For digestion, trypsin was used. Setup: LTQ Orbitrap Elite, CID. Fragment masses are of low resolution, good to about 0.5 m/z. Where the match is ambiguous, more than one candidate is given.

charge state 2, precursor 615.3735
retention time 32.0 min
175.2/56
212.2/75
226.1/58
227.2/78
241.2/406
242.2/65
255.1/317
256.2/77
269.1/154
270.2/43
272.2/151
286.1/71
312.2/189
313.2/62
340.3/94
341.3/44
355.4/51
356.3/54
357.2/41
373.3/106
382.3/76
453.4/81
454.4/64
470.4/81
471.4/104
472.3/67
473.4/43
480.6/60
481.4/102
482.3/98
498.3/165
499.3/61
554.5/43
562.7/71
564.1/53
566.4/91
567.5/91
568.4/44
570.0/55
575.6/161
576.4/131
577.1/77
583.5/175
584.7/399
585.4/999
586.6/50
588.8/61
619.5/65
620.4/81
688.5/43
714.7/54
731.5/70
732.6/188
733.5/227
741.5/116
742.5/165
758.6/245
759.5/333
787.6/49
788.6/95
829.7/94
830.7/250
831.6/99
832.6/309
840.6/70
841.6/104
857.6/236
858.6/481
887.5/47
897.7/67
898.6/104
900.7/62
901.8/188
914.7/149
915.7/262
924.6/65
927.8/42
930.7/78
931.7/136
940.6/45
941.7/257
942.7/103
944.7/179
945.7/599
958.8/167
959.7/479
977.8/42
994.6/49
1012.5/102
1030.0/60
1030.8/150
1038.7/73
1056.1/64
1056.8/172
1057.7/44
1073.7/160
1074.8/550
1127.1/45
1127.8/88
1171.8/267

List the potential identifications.
RELVIFVTPR
Probability correct: 0.98

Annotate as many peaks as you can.
941.7 [b8-NH3], 758.6 [b6], 857.6 [b7], 732.6 [y6], 944.7 [y8], 583.5 [a5], 498.3 [b4], 1073.7 [y9], 269.1 [b2-NH3], 272.2 [y2], 741.5 [b6-NH3], 373.3 [y3], 942.7 [b8-NH3 iso1], 481.4 [b4-NH3], 831.6 [y7], 470.4 [a4], 382.3 [b3-NH3], 1038.7 [b9-NH3], 286.1 [b2], 840.6 [b7-NH3], 619.5 [y5], 499.3 [b4 iso1], 175.2 [y1], 356.3 [y3-NH3], 355.4 [y3-H2O], 940.6 [b8-H2O]

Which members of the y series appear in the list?
y1, y2, y3, y5, y6, y7, y8 and y9.

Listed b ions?
b2, b4, b6 and b7.

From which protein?
Protein transporter, outer bacterial membrane secretin (Secretin) family (MXAN_3106, Q1D7R4, Myxococcus xanthus), residues 440 to 449.